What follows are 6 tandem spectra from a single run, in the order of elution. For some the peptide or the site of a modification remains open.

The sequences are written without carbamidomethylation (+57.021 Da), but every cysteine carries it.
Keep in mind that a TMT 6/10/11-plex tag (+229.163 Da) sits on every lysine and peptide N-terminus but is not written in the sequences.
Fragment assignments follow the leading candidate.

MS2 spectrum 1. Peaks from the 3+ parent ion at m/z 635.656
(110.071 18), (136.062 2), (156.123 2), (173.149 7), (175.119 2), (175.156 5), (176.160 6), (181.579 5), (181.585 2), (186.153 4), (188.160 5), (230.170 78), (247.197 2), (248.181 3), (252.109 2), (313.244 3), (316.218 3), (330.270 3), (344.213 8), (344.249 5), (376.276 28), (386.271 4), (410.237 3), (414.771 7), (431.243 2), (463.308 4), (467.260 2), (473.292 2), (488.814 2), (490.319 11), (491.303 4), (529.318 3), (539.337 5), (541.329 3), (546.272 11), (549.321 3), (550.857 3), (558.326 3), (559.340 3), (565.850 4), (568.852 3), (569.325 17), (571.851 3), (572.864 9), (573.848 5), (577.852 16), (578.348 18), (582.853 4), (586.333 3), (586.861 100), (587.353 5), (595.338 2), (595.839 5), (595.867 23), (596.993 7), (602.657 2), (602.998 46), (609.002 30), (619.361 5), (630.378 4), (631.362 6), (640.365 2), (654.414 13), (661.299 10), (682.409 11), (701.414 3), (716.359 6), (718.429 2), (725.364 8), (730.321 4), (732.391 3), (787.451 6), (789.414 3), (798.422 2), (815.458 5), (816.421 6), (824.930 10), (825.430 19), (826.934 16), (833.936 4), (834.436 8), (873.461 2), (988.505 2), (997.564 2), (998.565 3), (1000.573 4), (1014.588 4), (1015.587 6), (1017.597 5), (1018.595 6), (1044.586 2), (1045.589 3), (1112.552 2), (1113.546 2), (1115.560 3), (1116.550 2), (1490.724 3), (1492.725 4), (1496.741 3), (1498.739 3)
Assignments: 376.28 (y1 +K), 491.30 (y2 +D), 619.36 (y3 +Q), 488.81 (y4 2+ +K), 539.34 (y5 2+ +T), 344.21 (b1 +N), 431.24 (b2 +S), 546.27 (b3 +D), 661.30 (b4 +D), 473.29 (y2-H2O), 573.85 (y6-H3PO4 2+), 631.36 (y7-H3PO4 2+), 732.39 (y9-H3PO4 2+), 730.32 (b5-H3PO4), 716.36 (b9-H3PO4 2+), 316.22 (a1), 603.00 (precursor-H3PO4 3+), 230.17 (intact tag)
Match: NSDDS(+79.97)TKQDK
Confidence: 98%
Mods: phosphorylation on S5
Monoisotopic mass: 1903.9497 Da
Matched intensity: 29%
Organism: Plasmodium falciparum

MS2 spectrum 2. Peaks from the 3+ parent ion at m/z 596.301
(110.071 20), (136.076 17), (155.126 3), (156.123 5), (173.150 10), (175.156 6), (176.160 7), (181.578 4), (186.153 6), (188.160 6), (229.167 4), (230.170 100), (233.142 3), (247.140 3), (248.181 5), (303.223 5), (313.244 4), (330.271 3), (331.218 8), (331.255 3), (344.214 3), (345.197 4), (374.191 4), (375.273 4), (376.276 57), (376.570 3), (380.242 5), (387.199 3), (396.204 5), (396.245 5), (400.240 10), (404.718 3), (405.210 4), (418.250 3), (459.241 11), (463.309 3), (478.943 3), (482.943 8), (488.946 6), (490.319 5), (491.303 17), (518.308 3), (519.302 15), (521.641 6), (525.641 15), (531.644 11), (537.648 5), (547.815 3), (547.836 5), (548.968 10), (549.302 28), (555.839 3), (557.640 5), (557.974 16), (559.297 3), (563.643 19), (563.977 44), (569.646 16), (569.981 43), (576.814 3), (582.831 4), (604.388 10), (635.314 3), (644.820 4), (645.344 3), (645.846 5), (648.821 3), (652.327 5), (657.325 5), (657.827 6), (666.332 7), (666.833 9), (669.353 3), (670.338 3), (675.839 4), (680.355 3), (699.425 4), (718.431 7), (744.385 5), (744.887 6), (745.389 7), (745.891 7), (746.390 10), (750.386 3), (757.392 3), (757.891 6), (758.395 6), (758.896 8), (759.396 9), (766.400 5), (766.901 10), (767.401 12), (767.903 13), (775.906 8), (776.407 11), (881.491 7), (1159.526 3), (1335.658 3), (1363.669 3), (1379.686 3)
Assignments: 376.28 (y1 +K), 491.30 (y2 +D), 604.39 (y3 +L), 718.43 (y4 +N), 881.49 (y5 +Y), 519.30 (y6 2+ +R), 576.81 (y7 2+ +D), 645.34 (y8 2+ +H), 331.22 (b1 +T), 400.24 (b2-H3PO4), 652.33 (b4-H3PO4), 404.72 (b5-H3PO4 2+), 657.33 (b9-H3PO4 2+), 303.22 (a1), 563.64 (precursor-H3PO4 3+), 110.07 (imm H), 136.08 (imm Y), 230.17 (intact tag), 645.85 (y8 2+ isotope), 657.83 (b9-H3PO4 2+ isotope)
Match: TS(+79.97)HDRYNLDK
Confidence: 95%
Mods: phosphorylation on S2
Monoisotopic mass: 1785.8817 Da
Matched intensity: 36%
Organism: Plasmodium falciparum

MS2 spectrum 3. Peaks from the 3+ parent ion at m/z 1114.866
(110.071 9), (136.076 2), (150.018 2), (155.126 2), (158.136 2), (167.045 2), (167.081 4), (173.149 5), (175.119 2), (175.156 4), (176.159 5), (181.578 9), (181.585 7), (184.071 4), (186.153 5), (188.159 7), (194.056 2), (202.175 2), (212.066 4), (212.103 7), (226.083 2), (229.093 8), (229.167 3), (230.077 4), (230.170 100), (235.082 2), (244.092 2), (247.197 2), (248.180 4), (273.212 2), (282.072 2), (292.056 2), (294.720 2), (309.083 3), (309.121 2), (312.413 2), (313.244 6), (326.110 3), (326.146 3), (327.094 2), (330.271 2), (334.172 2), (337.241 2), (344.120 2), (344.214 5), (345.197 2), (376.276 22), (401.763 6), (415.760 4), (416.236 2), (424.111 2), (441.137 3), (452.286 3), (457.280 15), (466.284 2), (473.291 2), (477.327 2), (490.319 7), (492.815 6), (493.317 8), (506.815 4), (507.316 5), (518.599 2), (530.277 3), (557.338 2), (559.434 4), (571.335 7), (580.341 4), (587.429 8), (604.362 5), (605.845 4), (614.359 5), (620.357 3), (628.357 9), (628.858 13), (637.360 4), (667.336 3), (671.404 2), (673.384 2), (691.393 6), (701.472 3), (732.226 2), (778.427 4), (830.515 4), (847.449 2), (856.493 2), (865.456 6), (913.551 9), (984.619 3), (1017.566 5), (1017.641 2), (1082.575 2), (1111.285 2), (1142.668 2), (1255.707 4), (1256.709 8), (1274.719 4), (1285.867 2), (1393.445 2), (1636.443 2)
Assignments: 376.28 (y1 +K), 490.32 (y2 +N), 604.36 (y3 +N), 691.39 (y4 +S), 778.43 (y5 +S), 865.46 (y6 +S), 587.43 (b1 +K), 701.47 (b2 +N), 830.52 (b3 +E), 415.76 (b3 2+), 473.29 (y2-NH3), 673.38 (y4-H2O), 847.45 (y6-H2O), 913.55 (b4-H3PO4), 457.28 (b4-H3PO4 2+), 506.82 (b5-H3PO4 2+), 571.34 (b6-H3PO4 2+), 1255.71 (b7-H3PO4), 628.36 (b7-H3PO4 2+), 559.43 (a1), 326.15 (int PNN), 344.12 (int NND), 230.17 (intact tag), 507.32 (b5-H3PO4 2+ isotope), 628.86 (b7-H3PO4 2+ isotope)
Match: KNET(+79.97)VENIPNNNDNNNDSSSNNK
Confidence: 99%
Mods: phosphorylation on T4
Monoisotopic mass: 3341.5730 Da
Matched intensity: 49%
Organism: Plasmodium falciparum

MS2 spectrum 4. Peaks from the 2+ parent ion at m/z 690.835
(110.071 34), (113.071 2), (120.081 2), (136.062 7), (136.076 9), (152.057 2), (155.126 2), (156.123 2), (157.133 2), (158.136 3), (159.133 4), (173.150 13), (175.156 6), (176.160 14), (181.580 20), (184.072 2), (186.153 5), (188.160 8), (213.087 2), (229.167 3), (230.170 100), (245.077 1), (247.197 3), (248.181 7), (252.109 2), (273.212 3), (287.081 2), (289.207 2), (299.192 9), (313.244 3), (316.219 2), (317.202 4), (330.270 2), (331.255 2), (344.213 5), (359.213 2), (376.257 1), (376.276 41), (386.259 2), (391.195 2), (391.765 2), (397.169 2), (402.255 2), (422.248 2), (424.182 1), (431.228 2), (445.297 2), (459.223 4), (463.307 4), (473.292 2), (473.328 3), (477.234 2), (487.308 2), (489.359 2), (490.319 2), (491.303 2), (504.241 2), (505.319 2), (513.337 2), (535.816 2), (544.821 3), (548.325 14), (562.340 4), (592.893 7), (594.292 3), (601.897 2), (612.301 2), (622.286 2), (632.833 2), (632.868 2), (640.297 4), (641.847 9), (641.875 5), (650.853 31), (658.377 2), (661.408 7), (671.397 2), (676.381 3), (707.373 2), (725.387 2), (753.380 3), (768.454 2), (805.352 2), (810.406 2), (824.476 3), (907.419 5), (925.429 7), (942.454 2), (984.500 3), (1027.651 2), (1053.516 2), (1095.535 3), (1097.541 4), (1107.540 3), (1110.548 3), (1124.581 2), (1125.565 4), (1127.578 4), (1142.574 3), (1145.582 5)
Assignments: 376.28 (y1 +K), 491.30 (y2 +D), 548.33 (y3 +G), 661.41 (y4 +I), 824.48 (y5 +Y), 984.50 (y6 +C), 397.17 (b1 +S(+79.97)), 473.29 (y2-H2O), 459.22 (b2-H3PO4), 622.29 (b3-H3PO4), 907.42 (b6-H3PO4), 641.85 (precursor-H3PO4 2+), 136.08 (imm Y), 230.17 (intact tag)
Match: S(+79.97)CYIGDK
Confidence: 99%
Mods: phosphorylation on S1
Monoisotopic mass: 1379.6562 Da
Matched intensity: 37%
Organism: Plasmodium falciparum

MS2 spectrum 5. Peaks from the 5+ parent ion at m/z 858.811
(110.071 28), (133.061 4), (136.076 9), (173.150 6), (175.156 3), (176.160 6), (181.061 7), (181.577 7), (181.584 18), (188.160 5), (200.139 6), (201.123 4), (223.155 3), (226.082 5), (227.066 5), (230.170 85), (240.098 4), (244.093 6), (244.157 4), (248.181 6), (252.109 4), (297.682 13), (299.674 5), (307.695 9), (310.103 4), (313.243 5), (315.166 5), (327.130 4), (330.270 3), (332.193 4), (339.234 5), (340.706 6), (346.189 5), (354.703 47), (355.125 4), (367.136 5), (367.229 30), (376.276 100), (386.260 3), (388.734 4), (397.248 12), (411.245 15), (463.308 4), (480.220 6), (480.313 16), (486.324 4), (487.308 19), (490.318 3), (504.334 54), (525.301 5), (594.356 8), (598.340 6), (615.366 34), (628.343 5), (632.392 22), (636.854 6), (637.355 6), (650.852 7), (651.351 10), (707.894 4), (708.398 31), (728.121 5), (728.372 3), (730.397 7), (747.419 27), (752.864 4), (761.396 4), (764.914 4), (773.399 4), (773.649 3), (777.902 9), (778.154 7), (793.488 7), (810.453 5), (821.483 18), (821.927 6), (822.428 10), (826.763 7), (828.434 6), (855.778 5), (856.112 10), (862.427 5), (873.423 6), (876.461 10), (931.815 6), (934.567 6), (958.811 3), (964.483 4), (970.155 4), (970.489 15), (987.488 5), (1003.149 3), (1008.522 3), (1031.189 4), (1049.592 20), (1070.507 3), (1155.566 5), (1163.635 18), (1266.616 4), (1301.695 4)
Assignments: 376.28 (y1 +K), 504.33 (y2 +Q), 632.39 (y3 +Q), 747.42 (y4 +D), 876.46 (y5 +E), 367.23 (b1 +H), 480.31 (b2 +I), 594.36 (b3 +N), 297.68 (b3 2+), 708.40 (b4 +N), 354.70 (b4 2+), 821.48 (b5 +I), 411.25 (b5 2+), 934.57 (b6 +I), 1049.59 (b7 +D), 525.30 (b7 2+), 1163.64 (b8 +N), 650.85 (b9 2+ +H), 821.93 (b12 2+ +IND), 486.32 (y2-H2O), 487.31 (y2-NH3), 244.16 (y2-NH3 2+), 615.37 (y3-NH3), 730.40 (y4-NH3), 987.49 (y6-NH3), 346.19 (b4-NH3 2+), 339.23 (a1), 793.49 (a5), 201.12 (int IS), 244.09 (int DQ), 252.11 (int NH), 367.14 (int DNH), 480.22 (int IDNH), 110.07 (imm H), 230.17 (intact tag), 651.35 (b9 2+ isotope), 822.43 (b12 2+ isotope)
Match: HINNIIDNHINDHS(+79.97)KEET(+79.97)LDDISQEDQQK
Confidence: 45%
Other candidates: HINNIIDNHINDHS(+79.97)KEETLDDIS(+79.97)QEDQQK, probability 30%; HINNIIDNHINDHSKEET(+79.97)LDDIS(+79.97)QEDQQK, probability 25%
Organism: Plasmodium falciparum

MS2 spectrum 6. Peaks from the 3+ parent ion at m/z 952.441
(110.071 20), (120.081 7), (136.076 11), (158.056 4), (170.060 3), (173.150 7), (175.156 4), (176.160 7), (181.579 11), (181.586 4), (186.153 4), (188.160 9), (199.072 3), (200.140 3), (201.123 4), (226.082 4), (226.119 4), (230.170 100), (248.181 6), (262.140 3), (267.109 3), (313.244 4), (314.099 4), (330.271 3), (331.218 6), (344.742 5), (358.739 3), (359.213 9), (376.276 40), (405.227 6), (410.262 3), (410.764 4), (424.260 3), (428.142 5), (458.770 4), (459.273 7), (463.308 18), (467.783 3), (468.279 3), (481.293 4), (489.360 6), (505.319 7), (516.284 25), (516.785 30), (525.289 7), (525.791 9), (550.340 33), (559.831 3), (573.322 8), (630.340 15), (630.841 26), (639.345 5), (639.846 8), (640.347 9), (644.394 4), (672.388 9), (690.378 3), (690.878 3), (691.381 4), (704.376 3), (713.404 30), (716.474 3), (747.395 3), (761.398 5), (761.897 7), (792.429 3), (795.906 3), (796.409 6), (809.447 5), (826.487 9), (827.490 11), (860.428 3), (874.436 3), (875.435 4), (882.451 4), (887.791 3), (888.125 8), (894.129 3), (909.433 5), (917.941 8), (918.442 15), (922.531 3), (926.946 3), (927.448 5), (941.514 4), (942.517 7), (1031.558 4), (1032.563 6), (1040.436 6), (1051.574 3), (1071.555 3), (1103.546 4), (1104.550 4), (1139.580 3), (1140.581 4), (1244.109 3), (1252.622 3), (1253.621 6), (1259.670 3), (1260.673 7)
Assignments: 376.28 (y1 +K), 463.31 (y2 +S), 550.34 (y3 +S), 713.40 (y4 +Y), 826.49 (y5 +I), 941.51 (y6 +D), 359.21 (b1 +E), 716.47 (b2 +K), 358.74 (b2 2+), 424.26 (b3 2+ +M), 1139.58 (y8-H3PO4), 1253.62 (y9-H3PO4), 458.77 (b4-H3PO4 2+), 1031.56 (b5-H3PO4), 516.28 (b5-H3PO4 2+), 1259.67 (b7-H3PO4), 630.34 (b7-H3PO4 2+), 331.22 (a1), 120.08 (imm F), 136.08 (imm Y), 230.17 (intact tag), 516.79 (b5-H3PO4 2+ isotope), 1140.58 (y8-H3PO4 isotope)
Match: EKMS(+79.97)DIDFNS(+79.97)EDIYSSK
Confidence: 99%
Mods: phosphorylation on S4 and phosphorylation on S10
Monoisotopic mass: 2854.2994 Da
Matched intensity: 47%
Organism: Plasmodium falciparum

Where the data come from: Source species: Plasmodium falciparum 3D7. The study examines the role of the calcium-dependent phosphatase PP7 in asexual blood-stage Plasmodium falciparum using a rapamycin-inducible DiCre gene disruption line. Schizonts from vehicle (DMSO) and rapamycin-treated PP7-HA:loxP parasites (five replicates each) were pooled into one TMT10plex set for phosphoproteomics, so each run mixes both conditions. Sample details: strain: 3D7 DiCre PP7-HA:loxP; material: schizonts (saponin-lysed parasite pellet); medium: RPMI 1640 with Albumax II in human erythrocytes; extract: SMOAC phosphopeptide enrichment, basic reversed-phase fractionation; tmt channels: vehicle (DMSO) vs rapamycin-induced PP7 disruption, 5 each; fraction: fraction 4. The digest was prepared with trypsin. The fragmentation method was HCD, and the measurements were made on Orbitrap Eclipse.